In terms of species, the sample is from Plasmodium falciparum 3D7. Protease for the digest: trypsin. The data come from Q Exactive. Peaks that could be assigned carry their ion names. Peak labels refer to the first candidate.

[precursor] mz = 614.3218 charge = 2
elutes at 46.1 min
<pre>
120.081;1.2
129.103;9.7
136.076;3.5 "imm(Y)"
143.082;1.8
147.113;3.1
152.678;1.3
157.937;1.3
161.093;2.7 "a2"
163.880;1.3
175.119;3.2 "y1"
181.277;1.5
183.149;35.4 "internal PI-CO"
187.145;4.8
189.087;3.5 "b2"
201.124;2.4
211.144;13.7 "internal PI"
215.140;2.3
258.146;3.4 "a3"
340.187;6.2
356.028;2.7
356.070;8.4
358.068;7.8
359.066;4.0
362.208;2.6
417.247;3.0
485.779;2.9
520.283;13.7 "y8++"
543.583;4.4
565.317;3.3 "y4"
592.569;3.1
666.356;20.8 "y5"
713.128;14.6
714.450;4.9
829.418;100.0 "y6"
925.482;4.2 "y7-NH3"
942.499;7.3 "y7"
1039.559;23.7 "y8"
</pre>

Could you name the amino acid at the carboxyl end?
Arginine, symbol R.

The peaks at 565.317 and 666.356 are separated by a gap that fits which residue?
The gap amounts to 101.039; the matching residue is threonine (T) at residue mass 101.048.

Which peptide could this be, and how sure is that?
STPIYTYNLR (confidence 99%)

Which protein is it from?
non-specific serine/threonine protein kinase (PF3D7_0805700, C0H4R8), residues 1298 to 1307.

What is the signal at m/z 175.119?
The peak at m/z 175.119 comes from y1, that is, the last residue (R), charge 1+.

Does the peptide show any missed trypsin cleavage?
None were missed.